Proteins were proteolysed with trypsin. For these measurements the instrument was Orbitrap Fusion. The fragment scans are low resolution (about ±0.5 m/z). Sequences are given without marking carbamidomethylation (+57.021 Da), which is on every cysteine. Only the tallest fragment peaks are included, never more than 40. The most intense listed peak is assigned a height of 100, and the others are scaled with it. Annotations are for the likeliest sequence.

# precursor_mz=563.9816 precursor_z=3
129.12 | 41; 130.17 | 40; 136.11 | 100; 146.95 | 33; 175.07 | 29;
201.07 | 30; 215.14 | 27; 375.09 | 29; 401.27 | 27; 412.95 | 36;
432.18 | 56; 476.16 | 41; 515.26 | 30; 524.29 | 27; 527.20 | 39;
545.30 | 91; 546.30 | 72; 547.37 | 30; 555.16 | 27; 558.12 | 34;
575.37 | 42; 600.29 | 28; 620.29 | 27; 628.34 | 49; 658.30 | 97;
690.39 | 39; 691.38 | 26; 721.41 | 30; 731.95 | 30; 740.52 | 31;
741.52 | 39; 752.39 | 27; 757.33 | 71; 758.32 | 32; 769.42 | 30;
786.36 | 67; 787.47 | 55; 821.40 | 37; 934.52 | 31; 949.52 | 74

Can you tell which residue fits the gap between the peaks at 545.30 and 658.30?
Taking the difference yields 113.00, in agreement with leucine or isoleucine (L/I), residue mass 113.08.

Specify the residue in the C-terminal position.
R (arginine).

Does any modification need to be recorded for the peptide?
No modifications to list.

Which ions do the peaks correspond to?
136.11: Imm-Y, 175.07: y1, 432.18: y3, 515.26: b5, 545.30: y4, 558.12: prec-H2O^3, 600.29: a6, 628.34: b6, 658.30: y5, 741.52: b7, 786.36: y6, 949.52: y7

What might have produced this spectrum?
SKQNGIIYQLLQER
Assignment confidence: almost certain, 99%

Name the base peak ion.
The m/z 136.11 peak is Imm-Y, meaning the immonium ion of tyrosine.

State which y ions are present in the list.
y1, y3, y4, y5, y6 and y7.